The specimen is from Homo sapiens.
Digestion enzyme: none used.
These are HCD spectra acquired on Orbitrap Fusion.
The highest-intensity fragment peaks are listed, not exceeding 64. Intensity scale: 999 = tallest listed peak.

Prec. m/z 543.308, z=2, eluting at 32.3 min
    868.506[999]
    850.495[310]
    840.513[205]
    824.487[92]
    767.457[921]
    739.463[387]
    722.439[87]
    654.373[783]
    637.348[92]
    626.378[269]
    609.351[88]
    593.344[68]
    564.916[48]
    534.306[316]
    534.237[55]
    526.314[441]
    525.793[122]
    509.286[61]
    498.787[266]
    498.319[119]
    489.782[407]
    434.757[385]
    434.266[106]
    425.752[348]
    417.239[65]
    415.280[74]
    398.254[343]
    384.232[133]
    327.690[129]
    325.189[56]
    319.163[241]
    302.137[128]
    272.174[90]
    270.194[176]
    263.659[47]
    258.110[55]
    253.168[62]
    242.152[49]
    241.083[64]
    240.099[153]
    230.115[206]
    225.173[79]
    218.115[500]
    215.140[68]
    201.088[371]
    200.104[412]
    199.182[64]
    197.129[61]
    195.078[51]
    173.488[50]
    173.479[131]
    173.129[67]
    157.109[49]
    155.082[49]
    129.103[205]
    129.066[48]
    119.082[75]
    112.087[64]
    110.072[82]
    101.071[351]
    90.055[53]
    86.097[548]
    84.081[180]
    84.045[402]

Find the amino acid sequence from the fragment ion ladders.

The neutral mass of the precursor (m/z 543.308, 2+) is 1084.601 Da.

y series | from C-terminus | start H2O + H+ (19.018):
y1 90.055: +71.037 = A
y2 218.115: +128.060 = Q
y3 319.163: +101.048 = T
Remainder from the last y ion to MH+: 766.45 = residues left unassigned

b series from the N-terminal end, starting value H+ (1.007):
b2 270.194: +269.187 = a mass that would fit L/I + R
b3 398.254: +128.060 = Q
b4 526.314: +128.060 = Q
b5 654.373: +128.059 = Q
b6 767.457: +113.084 = L/I
b7 868.506: +101.049 = T
How far from the last b ion to MH+ minus water? 199.09 = a mass that would fit A + Q

These singly charged ions give only part of the sequence: {269.187}QQQLTQA. Leu and Ile weigh the same, so both are written L.

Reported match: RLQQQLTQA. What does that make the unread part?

269.187 Da is RL, whose residues add up to 269.185.
Peptide mass: 1084.599 Da (calculated).

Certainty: confident, 99%
Fragment annotation:
90.055: y1
218.115: y2
319.163: y3
270.194: b2
398.254: b3
526.314: b4
263.659: b4(2+)
654.373: b5
327.690: b5(2+)
767.457: b6
384.232: b6(2+)
868.506: b7
434.757: b7(2+)
498.787: b8(2+)
200.104: y2-18
201.088: y2-17
302.137: y3-17
253.168: b2-17
509.286: b4-17
637.348: b5-17
850.495: b7-18
425.752: b7-18(2+)
489.782: b8-18(2+)
498.319: a4
626.378: a5
739.463: a6
840.513: a7
534.306: prec-18(2+)
197.129: LT-18 internal
215.140: LT internal
230.115: TQ internal
242.152: LQ internal
84.045: imm Q-17
86.097: imm L/I
101.071: imm Q
112.087: imm R-17